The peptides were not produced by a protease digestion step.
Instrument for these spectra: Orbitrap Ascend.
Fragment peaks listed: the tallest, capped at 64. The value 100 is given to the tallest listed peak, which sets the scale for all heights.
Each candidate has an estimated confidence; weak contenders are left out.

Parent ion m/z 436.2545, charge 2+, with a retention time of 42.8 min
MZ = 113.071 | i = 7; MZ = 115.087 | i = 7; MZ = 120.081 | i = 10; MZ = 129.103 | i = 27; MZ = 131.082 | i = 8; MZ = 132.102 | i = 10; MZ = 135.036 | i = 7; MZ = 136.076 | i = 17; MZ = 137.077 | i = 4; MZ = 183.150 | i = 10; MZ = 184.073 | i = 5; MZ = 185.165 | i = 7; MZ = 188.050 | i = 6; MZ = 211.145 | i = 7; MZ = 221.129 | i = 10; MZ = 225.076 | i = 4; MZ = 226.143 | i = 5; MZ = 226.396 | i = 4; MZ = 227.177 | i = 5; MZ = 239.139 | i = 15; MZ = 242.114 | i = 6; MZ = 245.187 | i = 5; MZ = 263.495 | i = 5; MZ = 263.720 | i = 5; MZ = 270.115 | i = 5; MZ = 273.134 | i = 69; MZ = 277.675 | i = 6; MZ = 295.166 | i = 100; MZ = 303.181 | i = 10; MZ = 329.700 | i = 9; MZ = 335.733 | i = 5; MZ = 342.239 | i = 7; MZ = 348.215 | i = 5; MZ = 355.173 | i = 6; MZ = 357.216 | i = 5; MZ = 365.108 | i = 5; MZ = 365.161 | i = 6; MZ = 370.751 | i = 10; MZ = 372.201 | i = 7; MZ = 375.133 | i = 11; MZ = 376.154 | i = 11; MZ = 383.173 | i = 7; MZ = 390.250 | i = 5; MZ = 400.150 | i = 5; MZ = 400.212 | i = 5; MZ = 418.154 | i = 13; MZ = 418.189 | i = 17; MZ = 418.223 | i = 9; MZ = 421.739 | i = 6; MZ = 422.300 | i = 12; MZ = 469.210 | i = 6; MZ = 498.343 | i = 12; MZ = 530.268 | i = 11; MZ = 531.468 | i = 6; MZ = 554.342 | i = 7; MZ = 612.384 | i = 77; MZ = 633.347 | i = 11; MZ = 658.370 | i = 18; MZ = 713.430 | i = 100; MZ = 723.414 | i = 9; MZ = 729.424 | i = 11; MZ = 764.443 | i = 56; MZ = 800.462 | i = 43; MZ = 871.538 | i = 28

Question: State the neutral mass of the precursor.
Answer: The m/z less the proton mass (1.00728), all multiplied by 2, is 870.494 Da.

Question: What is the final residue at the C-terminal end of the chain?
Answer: L/I (leucine or isoleucine).

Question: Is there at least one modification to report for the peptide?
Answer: Nope.

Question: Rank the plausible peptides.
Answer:
  ASTNRPLL (confidence 99%)

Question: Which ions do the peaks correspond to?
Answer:
  132.102 y1
  245.187 y2
  342.239 y3
  498.343 y4
  612.384 y5
  713.430 y6
  357.216 y6²⁺
  800.462 y7
  530.268 b5
  227.177 y2-H2O
  348.215 y6-H2O²⁺
  242.114 b3-H2O
  131.082 a2
  372.201 internal TNR

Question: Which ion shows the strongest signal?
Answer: The signal at m/z 713.430 corresponds to y6, namely the last 6 residues (TNRPLL), charge 1+.

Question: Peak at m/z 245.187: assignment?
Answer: It is y2 at m/z 245.187: the last 2 residues (LL), charge 1+.

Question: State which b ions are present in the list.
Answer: b5.

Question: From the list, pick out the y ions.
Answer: y1, y2, y3, y4, y5, y6 and y7.